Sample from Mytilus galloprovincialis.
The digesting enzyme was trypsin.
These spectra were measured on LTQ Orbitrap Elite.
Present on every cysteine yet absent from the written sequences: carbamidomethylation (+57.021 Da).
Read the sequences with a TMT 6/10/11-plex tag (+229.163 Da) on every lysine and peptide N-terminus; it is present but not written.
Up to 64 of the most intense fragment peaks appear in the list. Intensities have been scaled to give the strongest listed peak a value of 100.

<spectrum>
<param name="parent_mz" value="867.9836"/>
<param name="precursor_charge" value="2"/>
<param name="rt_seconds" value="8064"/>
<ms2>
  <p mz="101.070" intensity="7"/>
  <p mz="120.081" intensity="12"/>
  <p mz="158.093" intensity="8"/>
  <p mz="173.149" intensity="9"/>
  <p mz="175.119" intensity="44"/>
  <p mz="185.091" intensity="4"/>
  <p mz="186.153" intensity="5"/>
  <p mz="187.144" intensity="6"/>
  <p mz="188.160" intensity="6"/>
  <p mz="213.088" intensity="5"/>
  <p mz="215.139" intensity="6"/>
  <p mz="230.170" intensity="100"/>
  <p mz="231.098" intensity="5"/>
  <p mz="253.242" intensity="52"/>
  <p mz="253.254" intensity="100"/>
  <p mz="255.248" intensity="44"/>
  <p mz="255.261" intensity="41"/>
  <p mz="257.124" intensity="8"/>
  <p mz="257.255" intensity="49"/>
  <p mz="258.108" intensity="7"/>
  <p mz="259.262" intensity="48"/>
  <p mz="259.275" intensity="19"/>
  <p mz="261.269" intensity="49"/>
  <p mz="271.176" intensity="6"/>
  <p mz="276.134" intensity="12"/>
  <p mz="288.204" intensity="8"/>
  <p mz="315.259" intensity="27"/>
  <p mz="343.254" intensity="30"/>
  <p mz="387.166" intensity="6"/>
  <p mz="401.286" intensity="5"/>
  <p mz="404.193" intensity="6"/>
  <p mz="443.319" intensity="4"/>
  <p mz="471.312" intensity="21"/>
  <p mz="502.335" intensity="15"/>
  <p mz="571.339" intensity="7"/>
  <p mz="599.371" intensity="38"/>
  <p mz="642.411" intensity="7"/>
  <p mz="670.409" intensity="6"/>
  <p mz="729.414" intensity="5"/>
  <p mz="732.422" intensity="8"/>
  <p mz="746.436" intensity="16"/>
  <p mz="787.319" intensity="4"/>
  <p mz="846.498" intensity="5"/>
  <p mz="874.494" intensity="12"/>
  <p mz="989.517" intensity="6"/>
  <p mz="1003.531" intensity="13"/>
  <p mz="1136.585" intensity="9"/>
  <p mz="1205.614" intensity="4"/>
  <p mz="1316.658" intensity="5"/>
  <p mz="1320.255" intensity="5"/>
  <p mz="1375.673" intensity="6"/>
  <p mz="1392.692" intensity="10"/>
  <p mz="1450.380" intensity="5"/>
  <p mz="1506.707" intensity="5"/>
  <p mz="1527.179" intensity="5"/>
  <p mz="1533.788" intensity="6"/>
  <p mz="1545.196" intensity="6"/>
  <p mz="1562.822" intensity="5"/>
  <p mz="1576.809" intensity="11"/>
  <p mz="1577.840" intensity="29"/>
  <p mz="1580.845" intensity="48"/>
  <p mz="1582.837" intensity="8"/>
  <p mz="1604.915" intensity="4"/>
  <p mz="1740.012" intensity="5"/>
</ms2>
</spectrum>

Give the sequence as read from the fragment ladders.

Neutral precursor mass: 1733.953 Da, from m/z 867.9836 at charge 2+.

We read the y series from the C-terminus, starting from water plus a proton (19.018):
y1 175.119: +156.101 = R
y2 288.204: +113.085 = L/I
y3 401.286: +113.082 = L/I
y4 502.335: +101.049 = T
y6 732.422: +230.087 = possibly E + T
y8 989.517: +257.095 = possibly C(+57.02) + P, or E + Q
y9 1136.585: +147.068 = F
y11 1392.692: +256.107 = perhaps Q + Q
Between the last y ion and the whole peptide (MH+): 342.27 = L/I with the terminal +229.16

In the b series, reading runs from the N-terminus and begins at a proton (1.007):
b1 343.254: +342.247 = L/I with the terminal +229.16
b2 471.312: +128.058 = Q
b3 599.371: +128.059 = Q
b4 746.436: +147.065 = F
b5 874.494: +128.058 = Q
b6 1003.531: +129.037 = E

The steps fix LQQFQE<230.087>TLLR, where a mass stands for residues that they leave open. Read L as L or I.

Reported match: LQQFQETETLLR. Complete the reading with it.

The gap of 230.087 is TE, calculated 230.090.
The peptide's calculated mass is 1733.951 Da.

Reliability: 99%
Marked peaks: 230.170: cleaved tag; 175.119: y_1; 599.371: b_3; 343.254: b_1; 315.259: a_1; 471.312: b_2; 746.436: b_4; 502.335: y_4; 1003.531: b_6; 120.081: imm(F); 874.494: b_5; 1392.692: y_11; 1136.585: y_9; 158.093: y_1-NH3; 732.422: y_6; 288.204: y_2; 101.070: imm(Q); 404.193: internal-QQF; 271.176: y_2-NH3; 989.517: y_8; 1375.673: y_11-NH3; 729.414: b_4-NH3; 1316.658: b_9-H2O; 401.286: y_3; 846.498: a_5; 443.319: a_2